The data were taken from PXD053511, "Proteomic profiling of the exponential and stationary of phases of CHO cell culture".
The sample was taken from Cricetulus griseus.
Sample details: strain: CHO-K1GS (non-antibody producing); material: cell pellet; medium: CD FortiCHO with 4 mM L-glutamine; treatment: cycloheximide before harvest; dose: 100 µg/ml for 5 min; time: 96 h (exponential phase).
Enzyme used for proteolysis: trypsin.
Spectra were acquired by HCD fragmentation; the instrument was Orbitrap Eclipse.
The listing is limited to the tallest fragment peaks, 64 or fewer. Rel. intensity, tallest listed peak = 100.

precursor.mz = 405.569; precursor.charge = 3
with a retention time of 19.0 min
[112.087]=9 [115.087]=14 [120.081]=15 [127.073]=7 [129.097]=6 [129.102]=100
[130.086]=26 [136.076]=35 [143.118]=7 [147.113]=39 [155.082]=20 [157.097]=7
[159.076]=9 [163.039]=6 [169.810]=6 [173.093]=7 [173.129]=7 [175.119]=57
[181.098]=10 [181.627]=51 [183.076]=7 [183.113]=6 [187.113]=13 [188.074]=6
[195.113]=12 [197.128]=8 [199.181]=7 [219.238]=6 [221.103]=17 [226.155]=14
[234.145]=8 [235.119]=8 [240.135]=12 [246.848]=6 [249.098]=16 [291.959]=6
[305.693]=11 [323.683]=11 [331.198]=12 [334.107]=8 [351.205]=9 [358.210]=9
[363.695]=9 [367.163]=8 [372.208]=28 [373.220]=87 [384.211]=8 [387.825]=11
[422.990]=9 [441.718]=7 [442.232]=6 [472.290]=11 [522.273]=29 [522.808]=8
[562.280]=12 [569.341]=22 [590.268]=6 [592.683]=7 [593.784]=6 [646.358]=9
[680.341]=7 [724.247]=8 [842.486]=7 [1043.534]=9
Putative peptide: KKYEPPVPTR
Certainty: 0.99
Mods: none; Calculated monoisotopic mass: 1213.6819 Da; Share of listed intensity explained: 43%; Bonds covered: 5 of 9; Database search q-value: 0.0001; Protein match: 26S proteasome regulatory subunit 4 (Psmc1, A0A3L7HI87); Taxon: Cricetulus griseus
Fragment ions: b2^2+ 129.102; y3 373.220; y1 175.119; imm Y 136.076; b6^2+ 372.208; y5 569.341; y3^2+ 187.113; internal PP 195.113; y4 472.290; b5^2+ 323.683; b5 646.358; b6-NH3^2+ 363.695; imm R-NH3 112.087; internal PV 197.128; b7 842.486